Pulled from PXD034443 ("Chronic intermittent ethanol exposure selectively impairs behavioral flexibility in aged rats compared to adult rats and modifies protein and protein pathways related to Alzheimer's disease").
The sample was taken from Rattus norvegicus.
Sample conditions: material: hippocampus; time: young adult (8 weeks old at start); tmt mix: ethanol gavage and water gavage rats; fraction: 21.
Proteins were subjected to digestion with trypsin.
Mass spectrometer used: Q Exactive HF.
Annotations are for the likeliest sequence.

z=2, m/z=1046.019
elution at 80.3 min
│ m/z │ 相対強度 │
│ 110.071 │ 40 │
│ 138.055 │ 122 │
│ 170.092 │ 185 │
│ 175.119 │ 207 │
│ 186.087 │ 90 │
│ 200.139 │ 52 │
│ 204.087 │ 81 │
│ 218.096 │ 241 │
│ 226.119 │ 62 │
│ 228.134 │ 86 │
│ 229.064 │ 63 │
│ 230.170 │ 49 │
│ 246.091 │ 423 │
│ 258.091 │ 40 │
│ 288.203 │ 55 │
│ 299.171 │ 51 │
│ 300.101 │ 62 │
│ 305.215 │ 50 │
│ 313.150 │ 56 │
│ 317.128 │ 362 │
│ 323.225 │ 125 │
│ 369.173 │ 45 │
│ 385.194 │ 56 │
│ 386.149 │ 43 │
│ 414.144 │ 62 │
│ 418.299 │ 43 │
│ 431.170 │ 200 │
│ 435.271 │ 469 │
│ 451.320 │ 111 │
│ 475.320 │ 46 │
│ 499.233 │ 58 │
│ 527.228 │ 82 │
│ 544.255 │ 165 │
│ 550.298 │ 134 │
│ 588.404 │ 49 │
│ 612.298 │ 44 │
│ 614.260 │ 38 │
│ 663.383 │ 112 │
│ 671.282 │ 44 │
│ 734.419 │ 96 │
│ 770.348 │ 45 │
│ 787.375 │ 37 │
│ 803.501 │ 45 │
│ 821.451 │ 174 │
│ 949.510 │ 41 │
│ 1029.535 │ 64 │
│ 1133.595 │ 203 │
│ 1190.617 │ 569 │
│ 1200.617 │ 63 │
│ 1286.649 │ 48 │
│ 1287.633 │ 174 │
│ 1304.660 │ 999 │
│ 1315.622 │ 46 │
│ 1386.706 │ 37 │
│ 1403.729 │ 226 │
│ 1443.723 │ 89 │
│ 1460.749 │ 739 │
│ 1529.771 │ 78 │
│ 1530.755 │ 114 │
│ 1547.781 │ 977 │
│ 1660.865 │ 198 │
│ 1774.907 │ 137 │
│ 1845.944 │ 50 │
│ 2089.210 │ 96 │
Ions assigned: y1 +R 175.119; y2 +I 288.203; y3 +F 435.271; y4 +D 550.298; y5 +L 663.383; y6 +A 734.419; y7 +S 821.451; y8 +Q 949.510; y10 +SP 1133.595; y11 +G 1190.617; y12 +N 1304.660; y13 +V 1403.729; y14 +G 1460.749; y15 +S 1547.781; y16 +L 1660.865; y17 +N 1774.907; y18 +A 1845.944; b2 +NM 246.091; b3 +A 317.128; b4 +N 431.170; b5 +L 544.255; b8 +SGV 787.375; y9-NH3 1029.535; y12-H2O 1286.649; y12-NH3 1287.633; y13-NH3 1386.706; y14-NH3 1443.723; y15-H2O 1529.771; y15-NH3 1530.755; b2-NH3 229.064; b3-NH3 300.101; b4-NH3 414.144; b5-NH3 527.228; b6-NH3 614.260; b7-NH3 671.282; b8-NH3 770.348; a2 218.096; AN internal 186.087; NL-CO internal 200.139; PQ internal 226.119; NL internal 228.134; ANL internal 299.171; SPQ internal 313.150; PQSALD internal 612.298
Candidate peptides:
1) NMANLSGVNGSPQSALDFIR (prob. 0.99)
Modified residues: none
Formula: C88H143N27O30S
Backbone bonds with an ion: 17 of 19
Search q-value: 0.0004
Protein's organism: Rattus norvegicus
Neutral mass: 2090.023 Da
Order not shown by the fragments: N1-M2, S11-P12